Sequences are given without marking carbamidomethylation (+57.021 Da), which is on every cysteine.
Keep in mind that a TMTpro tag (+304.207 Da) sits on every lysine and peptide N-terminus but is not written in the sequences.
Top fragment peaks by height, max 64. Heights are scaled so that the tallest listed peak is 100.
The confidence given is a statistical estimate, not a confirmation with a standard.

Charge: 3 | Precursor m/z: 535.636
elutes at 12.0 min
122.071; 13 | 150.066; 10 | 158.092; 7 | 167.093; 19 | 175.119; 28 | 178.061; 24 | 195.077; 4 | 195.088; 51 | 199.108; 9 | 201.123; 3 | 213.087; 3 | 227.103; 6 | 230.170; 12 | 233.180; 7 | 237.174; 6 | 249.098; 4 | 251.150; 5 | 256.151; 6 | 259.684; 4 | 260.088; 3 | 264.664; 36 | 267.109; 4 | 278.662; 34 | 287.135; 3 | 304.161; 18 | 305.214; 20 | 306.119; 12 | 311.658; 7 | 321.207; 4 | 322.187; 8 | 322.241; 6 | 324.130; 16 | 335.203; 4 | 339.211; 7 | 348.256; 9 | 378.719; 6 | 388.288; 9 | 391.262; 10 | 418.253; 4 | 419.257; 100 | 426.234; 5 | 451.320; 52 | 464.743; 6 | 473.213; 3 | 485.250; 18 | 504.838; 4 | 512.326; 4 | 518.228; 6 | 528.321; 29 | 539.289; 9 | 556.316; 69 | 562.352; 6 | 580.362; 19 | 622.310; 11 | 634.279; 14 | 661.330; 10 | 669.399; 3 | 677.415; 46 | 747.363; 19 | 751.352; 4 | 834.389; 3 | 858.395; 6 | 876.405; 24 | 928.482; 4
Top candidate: NHLSGDPEK
Estimated confidence: firm, 99%
Modifications: only the fixed ones
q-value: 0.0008
Precursor neutral mass: 1603.886 Da
Marked peaks:
| m/z | ion |
|---|---|
| 451.32 | y1 |
| 580.36 | y2 |
| 677.42 | y3 |
| 339.21 | y3^2 |
| 419.26 | b1 |
| 556.32 | b2 |
| 278.66 | b2^2 |
| 669.40 | b3 |
| 335.20 | b3^2 |
| 378.72 | b4^2 |
| 928.48 | b6 |
| 464.74 | b6^2 |
| 562.35 | y2-H2O |
| 539.29 | b2-NH3 |
| 391.26 | a1 |
| 528.32 | a2 |
| 199.11 | PE-CO internal |
| 201.12 | LS internal |
| 213.09 | DP internal |
| 227.10 | PE internal |
| 251.15 | HL internal |
| 260.09 | SGD internal |
| 305.21 | tag ion |

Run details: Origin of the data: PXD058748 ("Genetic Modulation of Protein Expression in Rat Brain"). This one is from Rattus norvegicus. Sample details: material: whole brain. The proteins had been digested by trypsin. Data were collected with HCD fragmentation on Orbitrap Fusion.